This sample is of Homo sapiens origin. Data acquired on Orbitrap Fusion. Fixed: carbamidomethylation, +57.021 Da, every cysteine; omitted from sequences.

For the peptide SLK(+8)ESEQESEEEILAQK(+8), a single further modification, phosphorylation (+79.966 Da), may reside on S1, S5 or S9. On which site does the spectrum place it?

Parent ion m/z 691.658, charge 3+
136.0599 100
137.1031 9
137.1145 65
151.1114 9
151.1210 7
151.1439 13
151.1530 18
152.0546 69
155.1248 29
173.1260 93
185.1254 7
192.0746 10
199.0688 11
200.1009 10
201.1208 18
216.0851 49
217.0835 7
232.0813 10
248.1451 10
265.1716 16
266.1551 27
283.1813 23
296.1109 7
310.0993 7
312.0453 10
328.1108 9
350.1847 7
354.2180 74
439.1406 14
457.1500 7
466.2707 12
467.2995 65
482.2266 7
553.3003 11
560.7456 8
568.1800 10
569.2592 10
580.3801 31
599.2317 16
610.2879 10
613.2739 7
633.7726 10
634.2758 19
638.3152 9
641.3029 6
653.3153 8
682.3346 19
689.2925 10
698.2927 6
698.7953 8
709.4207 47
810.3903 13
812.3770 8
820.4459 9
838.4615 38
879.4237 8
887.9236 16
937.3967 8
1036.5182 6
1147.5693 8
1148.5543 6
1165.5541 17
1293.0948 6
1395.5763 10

The modification is placed on S9, which gives SLK(+8)ESEQES(ph)EEEILAQK(+8). The assignment to S9 agrees with b5 at 553.3003, b6 at 682.3346 and b7 at 810.3903, while the assignment to S5 does not. A modification at S9 accounts for b2 at 201.1208, b6 at 682.3346 and b7 at 810.3903, whereas one at S1 does not.

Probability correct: 99%
Fragment ions:
y1	155.1248
y2	283.1813
y3	354.2180
y4	467.2995
y5	580.3801
y6	709.4207
y7	838.4615
b2	201.1208
b4	466.2707
b5	553.3003
b6	682.3346
b7	810.3903
y1-H2O	137.1145
y2-H2O	265.1716
y2-NH3	266.1551
y7-H2O	820.4459
y9-H3PO4	1036.5182
y10-H3PO4	1165.5541
y15-H3PO4^2	887.9236
b10-H3PO4^2	569.2592
b11-H3PO4^2	633.7726
b12-H3PO4	1395.5763
b12-H3PO4^2	698.2927
a2	173.1260
int. LA	185.1254
int. AQ	200.1009
int. K(+8)ESE	482.2266
b12-H3PO4^2 isotope	698.7953